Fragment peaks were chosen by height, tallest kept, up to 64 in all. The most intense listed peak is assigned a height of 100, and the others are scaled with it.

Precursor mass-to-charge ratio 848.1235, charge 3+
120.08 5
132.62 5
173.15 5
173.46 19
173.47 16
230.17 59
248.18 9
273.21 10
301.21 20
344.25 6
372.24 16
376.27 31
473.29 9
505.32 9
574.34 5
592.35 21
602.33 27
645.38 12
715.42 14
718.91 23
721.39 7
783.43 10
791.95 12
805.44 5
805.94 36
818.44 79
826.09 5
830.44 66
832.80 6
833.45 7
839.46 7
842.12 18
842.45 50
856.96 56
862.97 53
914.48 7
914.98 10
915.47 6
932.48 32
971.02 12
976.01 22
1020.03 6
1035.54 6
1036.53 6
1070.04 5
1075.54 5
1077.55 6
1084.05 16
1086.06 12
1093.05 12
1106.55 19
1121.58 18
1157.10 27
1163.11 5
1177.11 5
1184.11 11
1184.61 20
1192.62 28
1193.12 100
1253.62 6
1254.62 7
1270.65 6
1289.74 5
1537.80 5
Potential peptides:
1. [+229.1629]-AATEIDFEFK[+229.1629]NPESEK[+229.1629]: near certain
PTMs: a TMT 6/10/11-plex tag on the N-terminus, a TMT 6/10/11-plex tag on K10 and a TMT 6/10/11-plex tag on K16
Elemental formula: C106[13C]12H183N22[15N]3O36
Calculated monoisotopic mass: 2541.3571 Da
Precursor mass error: -3.3 ppm
Share of listed intensity explained: 72%
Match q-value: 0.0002
Protein match: Acetyl-CoA carboxylase-like protein (CTHT_0021690, G0S3L5)
Protein's organism: Chaetomium thermophilum
Measured neutral mass: 2541.349 Da
Explained peaks: y1 = 376.27; y2 = 505.32; y3 = 592.35; y4 = 721.39; y5 = 818.44; y6 = 932.48; y7 = 1289.74; y7^2+ = 645.38; y8^2+ = 718.91; y9^2+ = 783.43; y10^2+ = 856.96; y11^2+ = 914.48; y12^2+ = 971.02; y13^2+ = 1035.54; y14^2+ = 1086.06; y15^2+ = 1121.58; b1 = 301.21; b2 = 372.24; b3 = 473.29; b4 = 602.33; b5 = 715.42; b6 = 830.44; b8 = 1106.55; b9 = 1253.62; b10^2+ = 805.94; b11^2+ = 862.97; b13^2+ = 976.01; b15^2+ = 1084.05; y3-H2O = 574.34; y6-NH3 = 915.47; y14-NH3^2+ = 1077.55; b15-NH3^2+ = 1075.54; a1 = 273.21; a2 = 344.25; precursor-H2O^3+ = 842.12; precursor-NH3^3+ = 842.45; imm. F = 120.08; tag ion = 230.17; y11^2+ M+1 = 914.98; b9 M+1 = 1254.62

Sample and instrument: The sample originates from Thermochaetoides thermophila. Conditions of this sample: strain: CGMCC 3.17990; material: mycelium; medium: CCM medium; time: 3 days growth; temperature: 30, 50 and 55 °C mixed in one TMT set; fraction: 10. enzyme=trypsin. Data were collected with HCD fragmentation on Q Exactive Plus.